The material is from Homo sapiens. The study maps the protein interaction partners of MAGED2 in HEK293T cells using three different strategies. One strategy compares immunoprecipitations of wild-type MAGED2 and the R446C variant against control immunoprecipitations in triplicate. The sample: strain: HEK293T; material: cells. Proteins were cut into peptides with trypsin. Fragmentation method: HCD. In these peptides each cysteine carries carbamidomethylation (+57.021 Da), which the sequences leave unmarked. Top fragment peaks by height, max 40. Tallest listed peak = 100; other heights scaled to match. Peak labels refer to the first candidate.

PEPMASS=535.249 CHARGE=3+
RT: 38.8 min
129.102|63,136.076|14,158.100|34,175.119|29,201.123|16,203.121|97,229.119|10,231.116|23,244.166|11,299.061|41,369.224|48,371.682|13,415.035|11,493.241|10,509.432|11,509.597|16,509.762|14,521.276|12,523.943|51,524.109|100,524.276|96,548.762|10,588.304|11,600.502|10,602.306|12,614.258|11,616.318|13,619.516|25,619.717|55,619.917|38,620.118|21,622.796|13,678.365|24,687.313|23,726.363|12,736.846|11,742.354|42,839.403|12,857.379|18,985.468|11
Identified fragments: {"y1": 175.12, "a2": 203.12, "b2": 231.12, "y3": 369.22, "y6^2": 371.68, "y8^2": 493.24, "y9-NH3^2": 548.76, "y10^2": 622.80, "y11^2": 687.31, "y12^2": 736.85, "y6": 742.35, "y7": 857.38, "y8": 985.47}
Match: MVEMQKDPM(+15.99)EPPR (prob. 99%)
Modified residues: oxidation on M9 | Theoretical neutral mass: 1602.7204 Da | Intensity explained: 32% | Cleavages seen: 8 of 12 | Protein: SNW domain-containing protein 1 (SNW1, Q13573) | Taxon: Homo sapiens | Neutral mass: 1602.725 Da | Order not shown by the fragments: M4-Q5, P8-E10